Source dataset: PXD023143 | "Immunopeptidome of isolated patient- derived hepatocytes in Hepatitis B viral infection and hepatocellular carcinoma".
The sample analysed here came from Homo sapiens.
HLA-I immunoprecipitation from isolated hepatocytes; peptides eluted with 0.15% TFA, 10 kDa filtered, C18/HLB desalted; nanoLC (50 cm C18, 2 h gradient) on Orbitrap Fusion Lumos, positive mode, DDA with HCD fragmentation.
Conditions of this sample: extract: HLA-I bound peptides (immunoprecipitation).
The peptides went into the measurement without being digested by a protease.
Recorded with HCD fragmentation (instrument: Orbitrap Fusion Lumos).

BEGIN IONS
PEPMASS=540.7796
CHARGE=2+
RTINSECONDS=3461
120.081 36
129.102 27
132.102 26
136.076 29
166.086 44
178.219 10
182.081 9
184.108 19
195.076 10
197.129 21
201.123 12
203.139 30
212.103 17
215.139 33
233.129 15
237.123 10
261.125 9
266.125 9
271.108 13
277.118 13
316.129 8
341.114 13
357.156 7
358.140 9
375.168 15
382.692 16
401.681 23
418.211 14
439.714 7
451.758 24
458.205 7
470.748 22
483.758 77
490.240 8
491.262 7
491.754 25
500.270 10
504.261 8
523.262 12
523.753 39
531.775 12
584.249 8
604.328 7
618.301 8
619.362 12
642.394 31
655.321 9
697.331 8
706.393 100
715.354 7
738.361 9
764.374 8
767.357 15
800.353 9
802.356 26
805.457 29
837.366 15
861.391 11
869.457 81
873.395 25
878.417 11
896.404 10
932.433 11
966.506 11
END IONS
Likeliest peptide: NPYSRLM[Oxidation]AL, 99%
Mods: oxidation on M7
Elemental formula: C47H77N13O14S
Bonds covered: 7 of 8
Measured neutral mass: 1079.545 Da
Peak annotations: y1+ 132.102 | y2+ 203.139 | y5+ 619.362 | y6+ 706.393 | y7+ 869.457 | y8+ 966.506 | y8++ 483.758 | b2+ 212.103 | b3+ 375.168 | b5+ 618.301 | b7+ 878.417 | b7++ 439.714 | y6-CH4SO+ 642.394 | y7-CH4SO+ 805.457 | y8-CH4SO++ 451.758 | b2-NH3+ 195.076 | b3-H2O+ 357.156 | b3-NH3+ 358.140 | b7-NH3+ 861.391 | b8-NH3+ 932.433 | a2+ 184.108 | precursor-H2O++ 531.775 | int PY-CO 233.129 | int PY 261.125 | int SRLM[Oxidation] 504.261 | int PYSRLM[Oxidation] 764.374 | imm(Y) 136.076